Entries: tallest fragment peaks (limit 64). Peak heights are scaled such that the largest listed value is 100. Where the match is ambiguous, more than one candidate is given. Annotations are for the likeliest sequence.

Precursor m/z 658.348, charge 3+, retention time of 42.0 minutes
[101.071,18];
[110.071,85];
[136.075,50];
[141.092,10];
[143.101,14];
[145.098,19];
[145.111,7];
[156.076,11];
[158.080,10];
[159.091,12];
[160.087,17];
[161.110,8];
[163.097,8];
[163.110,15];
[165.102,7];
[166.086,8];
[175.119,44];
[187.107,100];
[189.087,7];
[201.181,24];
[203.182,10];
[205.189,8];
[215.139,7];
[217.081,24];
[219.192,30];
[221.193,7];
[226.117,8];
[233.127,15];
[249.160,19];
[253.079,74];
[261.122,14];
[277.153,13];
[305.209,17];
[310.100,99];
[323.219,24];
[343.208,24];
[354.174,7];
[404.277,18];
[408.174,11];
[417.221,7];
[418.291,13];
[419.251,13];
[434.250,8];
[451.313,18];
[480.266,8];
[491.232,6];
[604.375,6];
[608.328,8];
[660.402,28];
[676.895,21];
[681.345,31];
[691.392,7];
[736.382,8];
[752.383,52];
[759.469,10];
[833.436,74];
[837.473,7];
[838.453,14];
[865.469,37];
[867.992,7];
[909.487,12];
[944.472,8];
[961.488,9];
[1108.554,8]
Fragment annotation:
101.071	imm Q
110.071	imm H
175.119	y1
343.208	y3
354.174	int(QPQ)
417.221	y7++
419.251	b1
480.266	y4
491.232	int(PQQH)
608.328	y5
681.345	b3
736.382	y6
752.383	b4
833.436	y7
837.473	a5
865.469	b5
944.472	y8-NH3
961.488	y8
1108.554	y9
Ranked matches:
#1 [+304.2054]-NFDALFQPQQHPAR (prob. 0.99)
Explained intensity: 34% | From protein: phenylalanine--tRNA ligase (C7M84_002365, A0A3R7N700) | Taxon: Penaeus vannamei | Precursor neutral mass: 1972.022 Da | Peptide ends: one end was not made by the enzyme | Stretches of unproven order: F2-D3, P12-A13

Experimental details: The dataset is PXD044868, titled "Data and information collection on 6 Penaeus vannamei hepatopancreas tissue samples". Material from Penaeus vannamei was analysed. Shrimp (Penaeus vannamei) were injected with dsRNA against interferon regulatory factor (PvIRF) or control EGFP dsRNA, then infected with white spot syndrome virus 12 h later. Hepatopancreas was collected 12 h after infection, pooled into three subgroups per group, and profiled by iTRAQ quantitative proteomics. The sample: material: hepatopancreas; treatment: white spot syndrome virus infection; time: 12 h post infection. Proteolytic enzyme: trypsin. The experiment used Q Exactive HF as its mass spectrometer.